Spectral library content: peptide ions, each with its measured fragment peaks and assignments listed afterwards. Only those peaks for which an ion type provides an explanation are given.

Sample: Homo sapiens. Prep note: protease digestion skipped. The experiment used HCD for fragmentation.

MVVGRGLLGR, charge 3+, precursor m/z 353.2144
112.087 4 Imm-R-NH3
143.118 5 GL-CO internal
171.113 3 GL internal
171.150 11 VV-CO internal
175.119 14 y1
199.145 3 VV internal
203.122 56 a2
215.114 5 y2-NH3
231.116 5 b2
232.141 5 y2
327.705 3 y6-NH3(2+)
328.201 4 y3-NH3
336.221 2 y6(2+)
345.226 7 y3
364.729 16 y7(2+)
405.750 7 y8-NH3(2+)
414.264 100 y8(2+)
458.311 3 y4
463.799 61 y9(2+)
515.331 20 y5
711.426 35 y7-NH3
810.495 7 y8-NH3
How sure: confident, 99%